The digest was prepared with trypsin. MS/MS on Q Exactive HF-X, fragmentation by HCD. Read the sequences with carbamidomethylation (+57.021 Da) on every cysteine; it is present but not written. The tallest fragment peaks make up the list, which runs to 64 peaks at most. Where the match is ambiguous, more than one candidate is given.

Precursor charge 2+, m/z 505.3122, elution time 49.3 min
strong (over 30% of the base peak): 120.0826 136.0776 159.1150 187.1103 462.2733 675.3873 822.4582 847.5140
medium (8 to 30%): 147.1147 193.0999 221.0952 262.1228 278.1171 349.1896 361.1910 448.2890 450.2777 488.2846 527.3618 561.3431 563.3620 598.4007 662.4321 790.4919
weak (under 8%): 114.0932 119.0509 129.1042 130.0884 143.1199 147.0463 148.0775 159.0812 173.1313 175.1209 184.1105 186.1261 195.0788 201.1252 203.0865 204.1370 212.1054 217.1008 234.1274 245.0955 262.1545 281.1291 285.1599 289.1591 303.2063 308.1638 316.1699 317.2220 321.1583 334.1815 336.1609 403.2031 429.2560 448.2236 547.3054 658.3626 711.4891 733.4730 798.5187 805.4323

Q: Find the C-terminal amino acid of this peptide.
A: Lysine, symbol K.

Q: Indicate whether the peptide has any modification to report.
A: Nope.

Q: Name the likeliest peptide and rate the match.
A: NPSLAPLLGK (very strong, 99%)

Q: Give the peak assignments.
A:
- y1-H2O, 129.10
- y1-NH3, 130.09
- y1, 147.11
- a2, 184.11
- y2-H2O, 186.13
- y2-NH3, 187.11
- b2-NH3, 195.08
- y2, 204.14
- b2, 212.11
- b3-H2O, 281.13
- y3, 317.22
- y9 2+, 448.29
- y5, 527.36
- y6, 598.40
- b7-H2O, 675.39
- y7, 711.49
- y8, 798.52
Another precursor seems to contribute: YGGAVLFGVK (2+, m/z 505.79): b2 221.10, b3 278.12, y3 303.21, b5 448.22, y4 450.28, y5 563.36, y6 662.43, y7 733.47, y8 790.49, y9 847.51